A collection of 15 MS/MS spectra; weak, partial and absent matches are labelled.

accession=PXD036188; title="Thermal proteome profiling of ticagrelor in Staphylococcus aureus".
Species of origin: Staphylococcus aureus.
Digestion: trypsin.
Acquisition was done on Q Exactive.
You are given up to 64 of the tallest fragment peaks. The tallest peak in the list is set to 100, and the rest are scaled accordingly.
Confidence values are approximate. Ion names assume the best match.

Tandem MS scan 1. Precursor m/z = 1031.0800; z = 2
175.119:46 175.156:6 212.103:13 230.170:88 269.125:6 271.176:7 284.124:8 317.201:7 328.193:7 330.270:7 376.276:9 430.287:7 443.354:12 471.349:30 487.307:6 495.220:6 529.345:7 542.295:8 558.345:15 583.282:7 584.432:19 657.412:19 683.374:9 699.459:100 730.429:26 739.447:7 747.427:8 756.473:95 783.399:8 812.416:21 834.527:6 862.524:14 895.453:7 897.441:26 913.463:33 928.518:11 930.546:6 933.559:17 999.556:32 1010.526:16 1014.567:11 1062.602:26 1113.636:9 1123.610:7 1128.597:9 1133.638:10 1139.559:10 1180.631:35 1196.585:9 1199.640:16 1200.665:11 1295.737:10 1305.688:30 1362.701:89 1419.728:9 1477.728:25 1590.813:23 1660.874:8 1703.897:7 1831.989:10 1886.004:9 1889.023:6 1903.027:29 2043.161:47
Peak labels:
- y(1), 175.119
- y(5), 529.345
- y(7), 756.473
- y(9), 928.518
- y(10), 999.556
- y(11), 1128.597
- y(12), 1199.640
- y(13), 1362.701
- y(14), 1477.728
- y(15), 1590.813
- y(16), 1703.897
- b(2), 471.349
- b(3), 584.432
- b(4), 699.459
- b(5), 862.524
- b(6), 933.559
- b(7), 1062.602
- b(8), 1133.638
- b(10), 1305.688
- b(11), 1419.728
- b(14), 1660.874
- y(2)-NH3, 271.176
- y(7)-NH3, 739.447
- a(1), 330.270
- a(2), 443.354
- a(5), 834.527
- tag ion, 230.170
Leading candidate: K(tmt)LLDYAEAGDNIGALLR [98%]
Elemental formula: C89[13C]4H154N23[15N]O28

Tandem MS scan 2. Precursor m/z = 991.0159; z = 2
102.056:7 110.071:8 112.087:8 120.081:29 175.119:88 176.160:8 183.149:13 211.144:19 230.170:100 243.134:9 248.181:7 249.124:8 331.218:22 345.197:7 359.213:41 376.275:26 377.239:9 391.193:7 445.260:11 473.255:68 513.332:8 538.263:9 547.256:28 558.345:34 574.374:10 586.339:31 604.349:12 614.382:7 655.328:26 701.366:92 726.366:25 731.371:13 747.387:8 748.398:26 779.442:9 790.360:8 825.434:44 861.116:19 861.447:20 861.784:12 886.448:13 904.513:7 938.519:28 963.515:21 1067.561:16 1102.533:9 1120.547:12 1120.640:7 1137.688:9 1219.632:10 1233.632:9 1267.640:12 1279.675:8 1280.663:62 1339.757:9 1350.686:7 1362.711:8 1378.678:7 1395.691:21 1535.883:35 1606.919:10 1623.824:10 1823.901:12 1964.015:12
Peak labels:
- y(1), 175.119
- y(3), 391.193
- y(4), 538.263
- y(6), 748.398
- y(11), 1280.663
- y(12), 1395.691
- b(1), 359.213
- b(2), 473.255
- b(3), 586.339
- b(4), 701.366
- b(6), 886.448
- b(8), 1120.547
- b(9), 1233.632
- y(6)-NH3, 731.371
- b(8)-H2O, 1102.533
- a(1), 331.218
- a(2), 445.260
- a(3), 558.345
- internal LP-CO, 183.149
- internal LP, 211.144
- internal FT, 249.124
- E immonium, 102.056
- R-NH3 immonium, 112.087
- F immonium, 120.081
- tag ion, 230.170
Leading candidate: (tmt)-ENIN(deam)GQFSLPLFTDR [99%]
Elemental formula: C86[13C]4H138N21[15N]O28

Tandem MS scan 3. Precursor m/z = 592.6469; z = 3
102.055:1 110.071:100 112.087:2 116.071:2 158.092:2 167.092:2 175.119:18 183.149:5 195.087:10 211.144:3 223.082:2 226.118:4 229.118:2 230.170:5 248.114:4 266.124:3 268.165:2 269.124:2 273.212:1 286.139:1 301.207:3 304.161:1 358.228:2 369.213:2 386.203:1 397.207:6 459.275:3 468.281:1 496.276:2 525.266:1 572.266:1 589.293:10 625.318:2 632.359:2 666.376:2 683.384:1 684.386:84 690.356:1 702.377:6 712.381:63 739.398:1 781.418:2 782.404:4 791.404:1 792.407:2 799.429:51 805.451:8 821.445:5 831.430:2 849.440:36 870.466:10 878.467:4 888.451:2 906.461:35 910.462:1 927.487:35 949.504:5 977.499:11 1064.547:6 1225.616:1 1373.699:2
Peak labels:
- y(1), 175.119
- y(2), 304.161
- y(5), 589.293
- y(6), 702.377
- y(7), 799.429
- y(8), 870.466
- y(9), 927.487
- y(10), 1064.547
- b(1), 301.207
- b(2), 358.228
- b(3), 459.275
- b(6), 712.381
- b(7), 849.440
- b(8), 906.461
- b(9), 977.499
- b(13), 1373.699
- y(1)-NH3, 158.092
- y(3)-NH3, 386.203
- y(5)-NH3, 572.266
- y(7)-H2O, 781.418
- y(7)-NH3, 782.404
- y(9)-NH3, 910.462
- b(7)-H2O, 831.430
- b(8)-H2O, 888.451
- b(15)-H2O^2, 792.407
- a(1), 273.212
- a(6), 684.386
- a(7), 821.445
- a(8), 878.467
- a(9), 949.504
- internal HG-CO, 167.092
- internal PL-CO, 183.149
- internal HG, 195.087
- internal PL, 211.144
- internal GAP, 226.118
- internal EV, 229.118
- internal HGA, 266.124
- internal PLG, 268.165
- internal GEV, 286.139
- internal PLGE, 397.207
- internal PLGEV, 496.276
- internal PLGEVE, 625.318
- E immonium, 102.055
- H immonium, 110.071
- R-NH3 immonium, 112.087
- tag ion, 230.170
Leading candidate: (tmt)-AGTN(-nh3)GVHGAPLGEVER [70%]; something else [30%]

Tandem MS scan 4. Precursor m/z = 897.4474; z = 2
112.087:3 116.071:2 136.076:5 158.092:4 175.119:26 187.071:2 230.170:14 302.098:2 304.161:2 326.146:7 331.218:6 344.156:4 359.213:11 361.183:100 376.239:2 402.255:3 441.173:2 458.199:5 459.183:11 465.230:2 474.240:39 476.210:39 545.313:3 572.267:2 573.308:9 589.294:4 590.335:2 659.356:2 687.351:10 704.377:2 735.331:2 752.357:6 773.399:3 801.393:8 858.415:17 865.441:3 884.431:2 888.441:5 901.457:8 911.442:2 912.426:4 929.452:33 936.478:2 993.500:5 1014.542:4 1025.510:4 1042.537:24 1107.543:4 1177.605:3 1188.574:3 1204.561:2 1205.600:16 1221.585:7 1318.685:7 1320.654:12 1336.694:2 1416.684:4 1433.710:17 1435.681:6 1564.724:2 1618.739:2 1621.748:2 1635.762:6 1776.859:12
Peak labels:
- y(1), 175.119
- y(2), 304.161
- y(3), 361.183
- y(4), 476.210
- y(5), 589.294
- y(6), 752.357
- y(7), 865.441
- y(8), 936.478
- y(9), 993.500
- y(10), 1107.543
- y(11), 1221.585
- y(12), 1320.654
- y(13), 1435.681
- b(1), 359.213
- b(2), 474.240
- b(3), 573.308
- b(4), 687.351
- b(5), 801.393
- b(6), 858.415
- b(7), 929.452
- b(8), 1042.537
- b(9), 1205.600
- b(10), 1318.685
- b(11), 1433.710
- y(1)-NH3, 158.092
- y(3)-NH3, 344.156
- y(4)-H2O, 458.199
- y(4)-NH3, 459.183
- y(5)-NH3, 572.267
- y(6)-NH3, 735.331
- y(11)-NH3, 1204.561
- b(7)-H2O, 911.442
- b(7)-NH3, 912.426
- b(8)-NH3, 1025.510
- b(9)-NH3, 1188.574
- b(11)-NH3, 1416.684
- a(1), 331.218
- a(3), 545.313
- a(4), 659.356
- a(5), 773.399
- a(7), 901.457
- a(8), 1014.542
- a(9), 1177.605
- p-H2O^2, 888.441
- internal GE, 187.071
- internal N(deam)GE, 302.098
- R-NH3 immonium, 112.087
- Y immonium, 136.076
- tag ion, 230.170
Leading candidate: (tmt)-EDVNNGAIYIN(deam)GER [99%]
Elemental formula: C73[13C]4H121N20[15N]O28

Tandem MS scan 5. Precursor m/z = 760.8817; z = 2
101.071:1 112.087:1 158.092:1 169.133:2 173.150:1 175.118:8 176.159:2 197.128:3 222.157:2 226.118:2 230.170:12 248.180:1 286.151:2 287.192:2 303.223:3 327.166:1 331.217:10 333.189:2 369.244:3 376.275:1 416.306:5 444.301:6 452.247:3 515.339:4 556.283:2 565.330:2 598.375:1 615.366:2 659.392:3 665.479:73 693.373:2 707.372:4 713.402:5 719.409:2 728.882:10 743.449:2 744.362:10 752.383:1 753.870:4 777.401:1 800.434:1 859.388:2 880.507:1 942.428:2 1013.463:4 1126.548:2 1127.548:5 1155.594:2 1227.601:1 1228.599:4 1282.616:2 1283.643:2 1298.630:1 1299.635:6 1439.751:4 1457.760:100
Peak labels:
- y(1), 175.118
- y(5), 556.283
- y(7), 744.362
- y(8), 859.388
- b(1), 331.217
- b(2), 444.301
- b(3), 515.339
- b(5), 777.401
- y(1)-NH3, 158.092
- y(2)-NH3, 286.151
- y(9)-CH4SO, 942.428
- y(10)-CH4SO, 1013.463
- y(11)-CH4SO, 1126.548
- b(4)-CH4SO, 598.375
- b(5)-CH4SO, 713.402
- b(6)-CH4SO, 800.434
- a(1), 303.223
- a(2), 416.306
- p-CH4SO^2, 728.882
- Q immonium, 101.071
- R-NH3 immonium, 112.087
- tag ion, 230.170
Leading candidate: (tmt)-TIAM(ox)DSTD(-h2o)GVQR [85%]; something else [15%]
Elemental formula: C59[13C]4H106N17[15N]O23S

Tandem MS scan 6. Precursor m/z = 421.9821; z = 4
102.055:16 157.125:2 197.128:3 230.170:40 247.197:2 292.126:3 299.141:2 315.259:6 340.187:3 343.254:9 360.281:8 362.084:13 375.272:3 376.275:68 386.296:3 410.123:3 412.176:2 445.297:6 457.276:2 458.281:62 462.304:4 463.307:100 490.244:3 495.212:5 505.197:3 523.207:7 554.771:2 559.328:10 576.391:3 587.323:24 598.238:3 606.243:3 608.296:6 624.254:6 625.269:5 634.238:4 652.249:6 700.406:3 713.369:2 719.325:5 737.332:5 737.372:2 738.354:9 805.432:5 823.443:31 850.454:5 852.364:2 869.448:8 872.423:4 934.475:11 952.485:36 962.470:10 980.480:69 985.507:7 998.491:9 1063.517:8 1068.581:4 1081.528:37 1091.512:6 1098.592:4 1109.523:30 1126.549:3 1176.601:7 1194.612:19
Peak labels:
- y(1), 376.275
- y(2), 463.307
- y(3), 576.391
- y(5), 872.423
- y(6), 985.507
- y(7), 1098.592
- b(1), 343.254
- b(2), 458.281
- b(3), 587.323
- b(4), 700.406
- b(6), 980.480
- b(7), 1109.523
- y(2)-H2O, 445.297
- b(6)-H2O, 962.470
- b(7)-H2O, 1091.512
- a(1), 315.259
- a(3), 559.328
- a(6), 952.485
- a(7), 1081.528
- internal IE(ca)E, 410.123
- internal ELIE(ca), 523.207
- E immonium, 102.055
- tag ion, 230.170
Leading candidate: (tmt)-IDELIEEISK(tmt), carrying a calcium ion in place of two protons (+37.947 Da) at an undetermined site [90%]

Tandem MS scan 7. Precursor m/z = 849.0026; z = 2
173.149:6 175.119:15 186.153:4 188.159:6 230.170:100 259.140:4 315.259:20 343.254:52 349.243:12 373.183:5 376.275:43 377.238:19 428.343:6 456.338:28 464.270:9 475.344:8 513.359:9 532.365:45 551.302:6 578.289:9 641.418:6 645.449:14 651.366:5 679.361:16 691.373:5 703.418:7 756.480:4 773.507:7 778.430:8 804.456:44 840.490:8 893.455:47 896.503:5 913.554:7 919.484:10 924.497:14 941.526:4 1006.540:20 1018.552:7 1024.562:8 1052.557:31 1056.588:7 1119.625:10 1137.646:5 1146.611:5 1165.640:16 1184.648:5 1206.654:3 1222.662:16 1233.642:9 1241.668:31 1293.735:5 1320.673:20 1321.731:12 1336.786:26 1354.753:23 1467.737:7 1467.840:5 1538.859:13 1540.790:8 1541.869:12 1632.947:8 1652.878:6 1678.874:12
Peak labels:
- y(1), 376.275
- y(2), 475.344
- y(3), 532.365
- y(4), 645.449
- y(5), 773.507
- y(8), 1056.588
- y(9), 1184.648
- y(10), 1241.668
- y(11), 1354.753
- b(1), 343.254
- b(2), 456.338
- b(3), 513.359
- b(4), 641.418
- b(7), 924.497
- b(8), 1052.557
- b(9), 1165.640
- b(10), 1222.662
- b(11), 1321.731
- y(5)-NH3, 756.480
- b(6)-NH3, 778.430
- a(1), 315.259
- a(2), 428.343
- a(7), 896.503
- a(8), 1024.562
- a(9), 1137.646
- a(11), 1293.735
- p-NH3^2, 840.490
- tag ion, 230.170
Leading candidate: (tmt)-LIGQD(-h2o)GEQIGVK(tmt) [75%]; (tmt)-LIGQDGE(-h2o)QIGVK(tmt) [15%]

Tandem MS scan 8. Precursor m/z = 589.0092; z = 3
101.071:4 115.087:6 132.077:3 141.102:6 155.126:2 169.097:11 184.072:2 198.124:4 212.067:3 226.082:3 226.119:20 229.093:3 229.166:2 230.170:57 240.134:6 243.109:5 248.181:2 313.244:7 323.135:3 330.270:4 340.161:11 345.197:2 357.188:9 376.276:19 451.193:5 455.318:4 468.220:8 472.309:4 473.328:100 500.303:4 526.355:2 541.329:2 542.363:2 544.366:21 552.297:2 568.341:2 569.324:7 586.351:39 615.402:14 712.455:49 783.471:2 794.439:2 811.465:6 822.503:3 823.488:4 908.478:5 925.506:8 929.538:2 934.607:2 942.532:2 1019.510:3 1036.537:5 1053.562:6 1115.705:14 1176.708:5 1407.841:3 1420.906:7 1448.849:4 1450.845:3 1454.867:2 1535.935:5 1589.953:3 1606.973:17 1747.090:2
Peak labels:
- y(1), 376.276
- y(2), 473.328
- y(3), 544.366
- y(4), 615.402
- y(5), 712.455
- b(2), 229.093
- b(3), 586.351
- b(5), 811.465
- b(6), 925.506
- b(7), 1053.562
- y(2)-H2O, 455.318
- y(3)-H2O, 526.355
- y(6)-NH3, 823.488
- b(2)-NH3, 212.067
- b(3)-H2O, 568.341
- b(3)-NH3, 569.324
- b(5)-NH3, 794.439
- b(6)-NH3, 908.478
- b(7)-NH3, 1036.537
- a(5), 783.471
- internal PA-CO, 141.102
- internal PA, 169.097
- internal PQ-CO, 198.124
- internal PQ, 226.119
- internal PAA, 240.134
- internal QN, 243.109
- internal PQN, 340.161
- internal PQNQ, 468.220
- internal NK(tmt), 472.309
- Q immonium, 101.071
- tag ion, 230.170
Leading candidate: NNK(tmt)PQNQPAAPK(tmt) [99%]
Elemental formula: C71[13C]8H131N21[15N]2O22

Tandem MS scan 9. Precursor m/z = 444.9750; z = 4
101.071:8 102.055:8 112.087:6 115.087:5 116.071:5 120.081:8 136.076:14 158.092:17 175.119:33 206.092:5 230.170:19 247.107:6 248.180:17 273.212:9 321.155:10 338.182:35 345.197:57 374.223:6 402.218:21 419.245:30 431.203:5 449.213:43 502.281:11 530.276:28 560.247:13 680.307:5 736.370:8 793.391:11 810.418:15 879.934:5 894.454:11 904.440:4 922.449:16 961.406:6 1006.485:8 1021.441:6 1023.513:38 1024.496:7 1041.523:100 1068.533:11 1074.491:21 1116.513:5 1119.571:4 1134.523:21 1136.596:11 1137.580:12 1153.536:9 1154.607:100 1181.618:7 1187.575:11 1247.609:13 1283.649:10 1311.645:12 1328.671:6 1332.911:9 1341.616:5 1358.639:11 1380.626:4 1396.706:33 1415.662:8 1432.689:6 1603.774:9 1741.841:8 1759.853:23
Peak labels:
- y(1), 175.119
- y(2), 338.182
- y(7), 1021.441
- y(8), 1134.523
- y(9), 1247.609
- y(11), 1432.689
- b(1), 345.197
- b(2), 402.218
- b(3), 530.276
- b(9), 1311.645
- y(1)-NH3, 158.092
- y(2)-NH3, 321.155
- y(3)-NH3, 449.213
- y(8)-H2O, 1116.513
- y(10)-NH3, 1358.639
- y(11)-NH3, 1415.662
- a(2), 374.223
- a(3), 502.281
- a(9), 1283.649
- Q immonium, 101.071
- R-NH3 immonium, 112.087
- F immonium, 120.081
- Y immonium, 136.076
- tag ion, 230.170
Leading candidate: (tmt)-DGQILQFIEQYR plus a calcium ion in place of two protons (+37.947 Da), site not determined [90%]

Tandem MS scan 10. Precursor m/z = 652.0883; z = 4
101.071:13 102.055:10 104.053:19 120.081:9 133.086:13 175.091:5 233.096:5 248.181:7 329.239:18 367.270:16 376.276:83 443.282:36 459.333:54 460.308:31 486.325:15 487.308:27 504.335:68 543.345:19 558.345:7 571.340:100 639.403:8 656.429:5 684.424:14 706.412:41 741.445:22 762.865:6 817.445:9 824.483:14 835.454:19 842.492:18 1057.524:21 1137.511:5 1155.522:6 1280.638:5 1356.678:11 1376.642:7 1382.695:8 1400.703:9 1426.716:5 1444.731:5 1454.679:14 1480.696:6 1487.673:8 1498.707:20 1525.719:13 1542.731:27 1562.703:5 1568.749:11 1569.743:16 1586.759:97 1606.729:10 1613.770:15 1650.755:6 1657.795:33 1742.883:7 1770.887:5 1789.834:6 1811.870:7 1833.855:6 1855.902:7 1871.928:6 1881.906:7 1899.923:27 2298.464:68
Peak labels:
- y(1), 376.276
- y(2), 504.335
- y(4), 706.412
- y(5), 835.454
- y(12), 1650.755
- b(1), 329.239
- b(2), 443.282
- b(3), 571.340
- b(4), 684.424
- b(5), 741.445
- b(6), 842.492
- b(12), 1586.759
- b(13), 1657.795
- b(14), 1770.887
- b(15), 1899.923
- y(2)-H2O, 486.325
- y(2)-NH3, 487.308
- y(3)-NH3, 558.345
- y(5)-H2O, 817.445
- b(6)-H2O, 824.483
- b(12)-H2O, 1568.749
- b(12)-NH3, 1569.743
- b(15)-H2O, 1881.906
- a(3), 543.345
- a(4), 656.429
- a(14), 1742.883
- a(15), 1871.928
- Q immonium, 101.071
- E immonium, 102.055
- M immonium, 104.053
- F immonium, 120.081
Leading candidate: (tmt)-VNQIGTLTETFDAIEMAQK(tmt) and a calcium ion in place of two protons (+37.947 Da), position not fixed by the fragments [90%]

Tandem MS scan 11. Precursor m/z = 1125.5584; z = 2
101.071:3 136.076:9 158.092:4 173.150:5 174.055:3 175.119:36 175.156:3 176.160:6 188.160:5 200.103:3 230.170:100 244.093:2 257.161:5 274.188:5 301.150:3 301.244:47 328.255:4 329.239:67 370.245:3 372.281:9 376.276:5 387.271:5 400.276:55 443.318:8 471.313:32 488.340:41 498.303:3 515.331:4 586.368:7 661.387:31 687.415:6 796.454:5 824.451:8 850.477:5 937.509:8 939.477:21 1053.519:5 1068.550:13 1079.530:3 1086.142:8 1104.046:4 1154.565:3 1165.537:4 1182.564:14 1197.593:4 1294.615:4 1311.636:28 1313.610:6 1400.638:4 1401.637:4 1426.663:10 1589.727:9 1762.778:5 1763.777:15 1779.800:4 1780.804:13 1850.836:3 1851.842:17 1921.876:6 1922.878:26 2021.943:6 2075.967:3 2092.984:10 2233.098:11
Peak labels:
- y(1), 175.119
- y(2), 274.188
- y(3), 387.271
- y(4), 515.331
- y(5), 586.368
- y(6), 687.415
- y(7), 850.477
- y(8), 937.509
- y(9), 1068.550
- y(10), 1197.593
- y(11), 1311.636
- y(12), 1426.663
- y(13), 1589.727
- y(14), 1779.800
- y(15), 1850.836
- y(16), 1921.876
- b(1), 329.239
- b(2), 400.276
- b(3), 471.313
- b(4), 661.387
- b(5), 824.451
- b(6), 939.477
- b(7), 1053.519
- b(8), 1182.564
- b(9), 1313.610
- b(10), 1400.638
- y(1)-NH3, 158.092
- y(2)-NH3, 257.161
- y(3)-NH3, 370.245
- y(4)-NH3, 498.303
- y(11)-NH3, 1294.615
- y(14)-NH3, 1762.778
- b(8)-NH3, 1165.537
- a(1), 301.244
- a(2), 372.281
- a(3), 443.318
- a(5), 796.454
- a(8), 1154.565
- internal AQ, 200.103
- internal NE, 244.093
- internal TAQ, 301.150
- Q immonium, 101.071
- Y immonium, 136.076
- tag ion, 230.170
- b(10) iso1, 1401.637
Leading candidate: (tmt)-VAAW(kyn)YDNEMSYTAQLVR [90%]
Elemental formula: C97[13C]4H153N24[15N]O31S

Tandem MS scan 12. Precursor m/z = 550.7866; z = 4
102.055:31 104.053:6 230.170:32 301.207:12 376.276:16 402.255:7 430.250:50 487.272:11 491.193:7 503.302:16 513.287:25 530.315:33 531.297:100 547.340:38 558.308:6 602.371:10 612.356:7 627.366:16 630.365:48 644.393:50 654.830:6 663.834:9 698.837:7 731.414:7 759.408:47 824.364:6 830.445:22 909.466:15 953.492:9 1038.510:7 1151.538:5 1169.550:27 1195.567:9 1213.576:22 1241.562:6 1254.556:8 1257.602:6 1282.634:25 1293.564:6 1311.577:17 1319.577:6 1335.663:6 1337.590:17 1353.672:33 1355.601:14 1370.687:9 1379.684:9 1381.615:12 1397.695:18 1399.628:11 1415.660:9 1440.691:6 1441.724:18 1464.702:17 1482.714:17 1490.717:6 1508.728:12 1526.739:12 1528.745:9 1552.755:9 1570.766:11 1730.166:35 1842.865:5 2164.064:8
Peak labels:
- y(1), 376.276
- y(3), 547.340
- y(4), 644.393
- y(9), 1257.602
- y(10), 1370.687
- y(11), 1441.724
- y(12), 1570.766
- b(1), 301.207
- b(2), 430.250
- b(3), 531.297
- b(4), 630.365
- b(5), 759.408
- b(6), 830.445
- b(9), 1241.562
- y(3)-NH3, 530.315
- y(4)-NH3, 627.366
- y(10)-NH3, 1353.672
- y(12)-H2O, 1552.755
- b(3)-H2O, 513.287
- b(4)-H2O, 612.356
- a(2), 402.255
- a(3), 503.302
- a(4), 602.371
- a(5), 731.414
- E immonium, 102.055
- M immonium, 104.053
- tag ion, 230.170
Leading candidate: (tmt)-AETVEALMETTLPNGK(tmt), carrying a calcium ion in place of two protons (+37.947 Da) at an undetermined site [90%]

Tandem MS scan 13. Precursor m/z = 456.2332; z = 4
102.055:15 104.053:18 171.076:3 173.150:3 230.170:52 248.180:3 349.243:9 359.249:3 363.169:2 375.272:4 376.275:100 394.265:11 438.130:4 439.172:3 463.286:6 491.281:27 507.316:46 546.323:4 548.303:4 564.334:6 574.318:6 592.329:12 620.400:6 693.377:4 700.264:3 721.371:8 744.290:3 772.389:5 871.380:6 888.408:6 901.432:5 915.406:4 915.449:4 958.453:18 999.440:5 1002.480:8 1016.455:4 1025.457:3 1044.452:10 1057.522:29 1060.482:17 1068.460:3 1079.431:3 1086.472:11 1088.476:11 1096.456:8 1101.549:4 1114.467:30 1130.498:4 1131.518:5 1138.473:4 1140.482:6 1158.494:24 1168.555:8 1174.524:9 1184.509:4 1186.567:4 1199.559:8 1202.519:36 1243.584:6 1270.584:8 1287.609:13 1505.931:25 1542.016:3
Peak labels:
- y(1), 376.275
- y(2), 507.316
- y(3), 620.400
- y(5), 901.432
- y(6), 1002.480
- y(7), 1101.549
- b(2), 491.281
- b(3), 592.329
- b(4), 721.371
- b(7), 1088.476
- b(8), 1202.519
- y(1)-NH3, 359.249
- b(3)-H2O, 574.318
- b(8)-H2O, 1184.509
- a(1), 349.243
- a(2), 463.286
- a(3), 564.334
- a(4), 693.377
- a(7), 1060.482
- a(8), 1174.524
- E immonium, 102.055
- M immonium, 104.053
- tag ion, 230.170
Leading candidate: (tmt)-FNTEVTENLMK(tmt), carrying a calcium ion in place of two protons (+37.947 Da) at an undetermined site [90%]

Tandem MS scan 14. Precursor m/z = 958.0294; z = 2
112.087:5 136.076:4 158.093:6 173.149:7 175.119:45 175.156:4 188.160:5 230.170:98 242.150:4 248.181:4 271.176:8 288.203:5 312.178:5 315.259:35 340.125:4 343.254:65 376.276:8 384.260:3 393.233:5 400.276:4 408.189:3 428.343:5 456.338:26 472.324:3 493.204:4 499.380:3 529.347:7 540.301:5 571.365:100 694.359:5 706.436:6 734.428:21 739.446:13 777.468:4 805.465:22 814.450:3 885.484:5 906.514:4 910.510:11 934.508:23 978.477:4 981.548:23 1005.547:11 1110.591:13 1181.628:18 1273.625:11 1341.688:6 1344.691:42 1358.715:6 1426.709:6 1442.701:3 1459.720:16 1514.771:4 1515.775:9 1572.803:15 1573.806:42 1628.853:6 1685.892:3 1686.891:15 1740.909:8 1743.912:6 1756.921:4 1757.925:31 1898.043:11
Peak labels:
- y(1), 175.119
- y(2), 288.203
- y(4), 472.324
- y(5), 529.347
- y(9), 910.510
- y(10), 981.548
- y(11), 1110.591
- y(12), 1181.628
- y(13), 1344.691
- y(14), 1459.720
- y(15), 1572.803
- b(1), 343.254
- b(2), 456.338
- b(3), 571.365
- b(4), 734.428
- b(5), 805.465
- b(6), 934.508
- b(7), 1005.547
- b(10), 1273.625
- b(13), 1514.771
- y(1)-NH3, 158.093
- y(2)-NH3, 271.176
- y(3)-NH3, 384.260
- y(7)-NH3, 739.446
- y(14)-NH3, 1442.701
- b(12)-NH3, 1426.709
- a(1), 315.259
- a(2), 428.343
- a(4), 706.436
- a(5), 777.468
- a(6), 906.514
- internal IGA, 242.150
- internal AGD(-h2o)N, 340.125
- R-NH3 immonium, 112.087
- Y immonium, 136.076
- tag ion, 230.170
Leading candidate: (tmt)-LLDYAEAGD(-h2o)NIGALLR [90%]
Elemental formula: C83[13C]4H140N21[15N]O26

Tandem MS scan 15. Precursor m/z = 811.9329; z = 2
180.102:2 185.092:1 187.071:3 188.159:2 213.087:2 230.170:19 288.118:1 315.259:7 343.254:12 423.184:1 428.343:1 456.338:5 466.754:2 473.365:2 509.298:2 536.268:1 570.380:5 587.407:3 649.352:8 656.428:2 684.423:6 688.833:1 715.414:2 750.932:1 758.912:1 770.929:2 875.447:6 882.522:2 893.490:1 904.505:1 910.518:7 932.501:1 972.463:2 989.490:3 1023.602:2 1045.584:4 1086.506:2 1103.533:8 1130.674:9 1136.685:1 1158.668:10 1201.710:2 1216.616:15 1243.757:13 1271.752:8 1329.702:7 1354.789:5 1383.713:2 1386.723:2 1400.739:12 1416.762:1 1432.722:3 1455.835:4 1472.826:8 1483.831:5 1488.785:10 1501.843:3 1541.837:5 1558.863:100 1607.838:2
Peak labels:
- b(1), 343.254
- b(2), 456.338
- b(3), 570.380
- b(4), 684.423
- b(6), 932.501
- b(7), 1045.584
- b(8), 1158.668
- b(9), 1271.752
- y(2)-H2O, 187.071
- y(3)-CH4SO, 288.118
- y(8)-CH4SO, 875.447
- y(9)-CH4SO, 989.490
- y(10)-CH4SO, 1103.533
- y(11)-CH4SO, 1216.616
- b(10)-CH4SO, 1354.789
- b(11)-CH4SO, 1483.831
- a(1), 315.259
- a(2), 428.343
- a(4), 656.428
- a(6), 904.505
- a(8), 1130.674
- a(9), 1243.757
- tag ion, 230.170
Leading candidate: (tmt)-LLNNPELLLM(ox)EG with a sodium ion in place of a proton (+21.982 Da); the site is not settled [90%]